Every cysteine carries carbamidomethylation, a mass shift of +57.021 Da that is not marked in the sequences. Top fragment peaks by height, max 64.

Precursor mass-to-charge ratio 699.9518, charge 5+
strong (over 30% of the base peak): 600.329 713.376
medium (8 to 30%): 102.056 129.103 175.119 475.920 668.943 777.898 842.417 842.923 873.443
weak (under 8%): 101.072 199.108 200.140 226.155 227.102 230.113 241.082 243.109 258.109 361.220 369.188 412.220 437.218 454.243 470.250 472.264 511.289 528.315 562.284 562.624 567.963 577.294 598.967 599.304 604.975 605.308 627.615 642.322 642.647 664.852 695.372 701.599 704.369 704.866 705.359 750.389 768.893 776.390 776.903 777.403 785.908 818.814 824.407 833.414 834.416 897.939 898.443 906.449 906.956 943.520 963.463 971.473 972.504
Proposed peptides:
1. KATQVGEKTPKDESANQEEPEARVPAQSESVR [secure, 99%]
PTMs: none; Formula: C144H239N45O56; Theoretical neutral mass: 3494.7237 Da; Intensity explained: 83%; Source protein: Vasodilator-stimulated phosphoprotein (VASP, P50552); Taxon: Homo sapiens; Precursor neutral mass: 3494.723 Da
Explained peaks:
101.072: imm. Q
102.056: imm. E
175.119: y1
199.108: int. TP
200.140: b2
226.155: int. PK
227.102: int. EP
230.113: int. TQ
243.109: int. NQ
258.109: int. QE
361.220: y3
412.220: b4-NH3
454.243: int. PEAR
472.264: b9++
475.920: y13+++
511.289: b5-NH3
528.315: b5
562.284: b16+++
577.294: y5
600.329: y11++
604.975: b17+++
605.308: b17+++ iso1
642.647: y17+++
664.852: y12++
704.369: y13-H2O++
704.866: y13-NH3++
705.359: y6
713.376: y13++
750.389: b14++
768.893: y14-H2O++
776.390: y7
776.903: b15-H2O++
777.403: b15-H2O++ iso1
777.898: y14++
785.908: b15++
833.414: y15-H2O++
834.416: b16-NH3++
842.417: y15++
842.923: b16++
873.443: y8
898.443: b17-NH3++
906.449: y16++
906.956: b17++
943.520: b9
963.463: y17++
971.473: b18++
972.504: y9

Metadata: The sample material stems from Homo sapiens. Recorded for this sample: material: peripheral blood mononuclear cells; treatment: inflammatory stimulation plus dexamethasone; extract: nuclear proteins; method: Q Exactive LC-MS/MS. Protease used: trypsin. Note that fragmentation was by HCD.